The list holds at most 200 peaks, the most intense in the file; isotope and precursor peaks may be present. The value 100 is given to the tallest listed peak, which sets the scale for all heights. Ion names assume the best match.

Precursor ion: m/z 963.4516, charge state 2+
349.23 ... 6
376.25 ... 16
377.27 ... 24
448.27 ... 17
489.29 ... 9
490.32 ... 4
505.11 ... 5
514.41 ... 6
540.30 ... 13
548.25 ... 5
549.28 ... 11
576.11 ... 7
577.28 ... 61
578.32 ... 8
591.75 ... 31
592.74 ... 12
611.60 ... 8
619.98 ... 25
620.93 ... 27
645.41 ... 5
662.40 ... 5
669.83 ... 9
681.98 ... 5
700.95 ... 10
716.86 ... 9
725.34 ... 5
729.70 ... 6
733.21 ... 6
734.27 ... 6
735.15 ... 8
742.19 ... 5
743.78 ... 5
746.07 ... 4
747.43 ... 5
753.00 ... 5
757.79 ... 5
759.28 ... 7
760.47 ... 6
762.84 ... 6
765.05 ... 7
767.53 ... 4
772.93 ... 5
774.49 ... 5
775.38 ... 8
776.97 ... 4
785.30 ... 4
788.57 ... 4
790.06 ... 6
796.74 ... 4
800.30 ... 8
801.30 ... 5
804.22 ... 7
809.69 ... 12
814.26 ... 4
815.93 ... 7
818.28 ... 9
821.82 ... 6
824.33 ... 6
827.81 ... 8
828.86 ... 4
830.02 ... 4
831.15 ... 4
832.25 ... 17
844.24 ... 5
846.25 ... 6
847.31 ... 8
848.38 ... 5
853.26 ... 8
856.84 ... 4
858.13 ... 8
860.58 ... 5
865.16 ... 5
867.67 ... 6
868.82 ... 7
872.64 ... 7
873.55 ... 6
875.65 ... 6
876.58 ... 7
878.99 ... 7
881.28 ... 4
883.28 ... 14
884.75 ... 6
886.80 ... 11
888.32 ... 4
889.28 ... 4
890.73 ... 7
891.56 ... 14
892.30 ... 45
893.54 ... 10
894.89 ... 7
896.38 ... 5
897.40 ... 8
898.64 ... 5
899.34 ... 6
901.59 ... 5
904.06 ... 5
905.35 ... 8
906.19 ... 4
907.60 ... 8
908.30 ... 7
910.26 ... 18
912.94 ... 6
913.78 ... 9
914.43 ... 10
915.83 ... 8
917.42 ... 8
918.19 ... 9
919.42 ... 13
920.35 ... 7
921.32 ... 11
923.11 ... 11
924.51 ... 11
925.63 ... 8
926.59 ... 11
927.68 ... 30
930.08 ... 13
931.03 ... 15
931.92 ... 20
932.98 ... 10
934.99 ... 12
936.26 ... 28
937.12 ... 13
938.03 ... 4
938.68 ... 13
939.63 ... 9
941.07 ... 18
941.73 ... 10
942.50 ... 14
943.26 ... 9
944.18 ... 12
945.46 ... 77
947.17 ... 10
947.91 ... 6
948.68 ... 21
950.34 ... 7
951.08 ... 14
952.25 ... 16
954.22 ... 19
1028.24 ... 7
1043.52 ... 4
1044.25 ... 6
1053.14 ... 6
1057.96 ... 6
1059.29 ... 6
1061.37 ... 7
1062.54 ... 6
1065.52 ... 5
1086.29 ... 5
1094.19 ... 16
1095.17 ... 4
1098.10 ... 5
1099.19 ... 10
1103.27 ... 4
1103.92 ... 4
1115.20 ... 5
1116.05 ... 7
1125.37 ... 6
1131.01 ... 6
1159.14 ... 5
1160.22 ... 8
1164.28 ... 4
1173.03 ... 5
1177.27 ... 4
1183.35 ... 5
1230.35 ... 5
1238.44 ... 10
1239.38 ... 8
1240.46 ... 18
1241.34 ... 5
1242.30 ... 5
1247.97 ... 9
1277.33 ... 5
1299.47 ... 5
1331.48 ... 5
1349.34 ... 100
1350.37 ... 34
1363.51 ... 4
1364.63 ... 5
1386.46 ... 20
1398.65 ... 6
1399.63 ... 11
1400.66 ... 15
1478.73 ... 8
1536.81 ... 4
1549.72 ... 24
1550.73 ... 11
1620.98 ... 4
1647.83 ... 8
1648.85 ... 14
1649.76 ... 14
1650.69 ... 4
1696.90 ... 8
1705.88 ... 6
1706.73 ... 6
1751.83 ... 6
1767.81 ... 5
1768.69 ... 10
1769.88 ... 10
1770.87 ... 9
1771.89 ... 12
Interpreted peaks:
  540.30 y4
  832.25 y6 +YE
  1349.34 y11
  1478.73 y12 +Q(deam)
  775.38 y13++ +A
  448.27 b2 +(tmt)-FA
  577.28 b3 +Q(deam)
  818.28 b6 +PGS
  1386.46 b10
  1751.83 b13 +YAM
  800.30 b6-H2O
  1240.46 b9-NH3
  349.23 a1
  549.28 a3
  377.27 b1 or y3
  1549.72 y13 or b11
  578.32 b3 iso1
  1241.34 b9-NH3 iso1
  1350.37 y11 iso1
Suggested sequence: (tmt)-FAQ(deam)PGSFEYEYAMR
How sure: almost certain
Could also be: nothing close
Elemental formula: C86[13C]4H125N18[15N]O26S
Theoretical neutral mass: 1924.8868 Da
Error: +0.9 ppm
Intensity explained: 20%
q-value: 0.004
Protein: Non-POU domain-containing octamer-binding protein (NONO, Q15233)
Residues: 257-270
Order not fixed by the main ion series: P4-S6, F7-E8, Y9-E10, Y11-M13

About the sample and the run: In terms of species, the sample is from Homo sapiens. Conditions of this sample: run type: fraction series; material: hiPSC-derived pancreatic endocrine cells and adult pancreatic islets (mixed in TMT pool); extract: basic pH reversed-phase peptide fraction. Enzymatic digestion was performed using trypsin. The mass spectrometer used was Orbitrap Fusion, with CID as the fragmentation method. Fragment tolerance: 0.5 m/z.